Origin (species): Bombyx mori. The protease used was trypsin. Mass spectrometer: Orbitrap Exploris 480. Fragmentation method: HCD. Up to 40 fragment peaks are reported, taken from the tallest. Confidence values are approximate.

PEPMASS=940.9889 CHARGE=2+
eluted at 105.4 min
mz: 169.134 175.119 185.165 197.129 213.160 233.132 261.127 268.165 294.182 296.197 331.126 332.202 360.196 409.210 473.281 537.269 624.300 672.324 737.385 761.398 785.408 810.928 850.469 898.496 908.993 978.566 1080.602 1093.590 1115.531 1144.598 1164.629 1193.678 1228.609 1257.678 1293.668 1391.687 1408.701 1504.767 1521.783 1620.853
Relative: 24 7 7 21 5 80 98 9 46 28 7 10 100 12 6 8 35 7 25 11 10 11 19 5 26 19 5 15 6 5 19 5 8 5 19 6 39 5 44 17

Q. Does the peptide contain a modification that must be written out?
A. Yes, it bears oxidation on M1.

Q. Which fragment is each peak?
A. b3 = 360.20, b2 = 261.13, a2 = 233.13, y2 = 294.18, y13 = 1521.78, y12 = 1408.70, y5 = 624.30, b3-CH4SO = 296.20, p-CH4SO 2+ = 908.99, y6 = 737.39, b2-CH4SO = 197.13, y7 = 850.47, y10 = 1164.63, y11 = 1293.67, y8 = 978.57, y14 = 1620.85, y9 = 1093.59, y3 = 409.21, y14 2+ = 810.93, y13 2+ = 761.40, a3 = 332.20, y4 = 537.27, int LV-CO = 185.17, int SQD = 331.13, b4 = 473.28, b10-CH4SO = 1080.60, b11 = 1257.68, b10 = 1144.60, y13-NH3 = 1504.77, b11-CH4SO = 1193.68, int LV = 213.16

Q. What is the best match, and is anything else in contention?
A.
#1 M[Oxidation]LVLDEADKLLSQDFK [0.99]

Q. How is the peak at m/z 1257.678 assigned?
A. m/z 1257.678 corresponds to b11, i.e. the first 11 residues (MLVLDEADKLL), charge 1+.

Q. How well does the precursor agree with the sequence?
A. Expected m/z 940.9873; deviation +1.7 ppm.

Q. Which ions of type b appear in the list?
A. b2, b3, b4, b10 and b11.

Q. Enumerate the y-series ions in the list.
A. y2, y3, y4, y5, y6, y7, y8, y9, y10, y11, y12, y13 and y14.